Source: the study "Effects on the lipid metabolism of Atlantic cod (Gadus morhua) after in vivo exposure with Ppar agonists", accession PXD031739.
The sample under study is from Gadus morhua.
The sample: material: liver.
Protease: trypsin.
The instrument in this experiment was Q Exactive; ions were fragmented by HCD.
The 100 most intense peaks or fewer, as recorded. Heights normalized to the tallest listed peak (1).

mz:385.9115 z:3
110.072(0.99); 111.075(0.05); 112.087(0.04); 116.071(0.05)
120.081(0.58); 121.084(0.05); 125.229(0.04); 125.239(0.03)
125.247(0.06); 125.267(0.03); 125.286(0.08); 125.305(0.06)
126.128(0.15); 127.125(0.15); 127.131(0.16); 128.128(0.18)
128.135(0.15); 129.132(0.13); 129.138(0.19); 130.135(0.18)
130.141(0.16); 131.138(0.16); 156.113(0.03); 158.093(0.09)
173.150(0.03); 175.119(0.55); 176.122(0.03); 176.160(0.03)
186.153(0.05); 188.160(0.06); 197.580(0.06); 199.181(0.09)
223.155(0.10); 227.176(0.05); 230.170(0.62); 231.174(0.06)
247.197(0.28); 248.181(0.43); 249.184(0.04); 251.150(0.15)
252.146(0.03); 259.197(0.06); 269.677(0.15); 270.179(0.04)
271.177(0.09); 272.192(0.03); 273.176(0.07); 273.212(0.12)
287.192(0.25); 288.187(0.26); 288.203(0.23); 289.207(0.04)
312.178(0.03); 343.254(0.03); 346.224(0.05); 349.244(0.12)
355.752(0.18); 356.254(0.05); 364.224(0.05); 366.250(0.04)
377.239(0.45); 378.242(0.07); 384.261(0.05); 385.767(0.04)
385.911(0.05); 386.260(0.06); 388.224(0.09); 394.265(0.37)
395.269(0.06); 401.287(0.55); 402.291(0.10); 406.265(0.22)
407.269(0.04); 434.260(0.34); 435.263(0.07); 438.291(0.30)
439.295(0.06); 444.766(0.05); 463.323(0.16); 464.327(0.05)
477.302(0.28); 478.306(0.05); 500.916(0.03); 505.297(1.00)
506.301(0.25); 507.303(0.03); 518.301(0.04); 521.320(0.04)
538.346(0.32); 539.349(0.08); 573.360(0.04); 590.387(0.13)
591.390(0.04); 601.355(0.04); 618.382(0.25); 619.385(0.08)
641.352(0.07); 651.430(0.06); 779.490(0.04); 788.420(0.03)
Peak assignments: y1 at 175.12 | y2 at 288.20 | y3 at 401.29 | y4 at 538.35 | y4^2 at 269.68 | y5 at 651.43 | y6 at 779.49 | b1 at 377.24 | b2 at 505.30 | b3 at 618.38 | y1-NH3 at 158.09 | y2-NH3 at 271.18 | y3-NH3 at 384.26 | y4-NH3 at 521.32 | b3-NH3 at 601.36 | a1 at 349.24 | a2 at 477.30 | a3 at 590.39 | p^3 at 385.91 | int. LL-CO at 199.18 | int. LH-CO at 223.16 | int. LL at 227.18 | int. LH at 251.15 | Imm-H at 110.07 | Imm-R-NH3 at 112.09 | Imm-F at 120.08 | whole tag at 230.17 | tag reporter at 126.13 | tag reporter at 127.13 | tag reporter at 127.13 | tag reporter at 128.13 | tag reporter at 128.14 | tag reporter at 129.13 | tag reporter at 129.14 | tag reporter at 130.14 | tag reporter at 130.14 | tag reporter at 131.14 | Imm-H M+1 at 111.08 | Imm-F M+1 at 121.08 | y1 M+1 at 176.12 | whole tag M+1 at 231.17 | y4^2 M+1 at 270.18 | y2 M+1 at 289.21 | b1 M+1 at 378.24 | y3 M+1 at 402.29 | a2 M+1 at 478.31 | b2 M+1 at 506.30 | b2 M+2 at 507.30 | y4 M+1 at 539.35 | a3 M+1 at 591.39 | b3 M+1 at 619.39
Best hit: [+229.1629]-FQLHLLR (secure)
Modifications: a TMT 6/10/11-plex tag on the N-terminus
Molecular formula: C52[13C]4H91N14[15N]O11
Calculated monoisotopic mass: 1154.7127 Da
Backbone bonds with an ion: 6 of 6
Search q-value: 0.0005
Protein: Ankyrin repeat and FYVE domain containing 1 (ANKFY1, A0A8C4ZEJ5)
Organism: Gadus morhua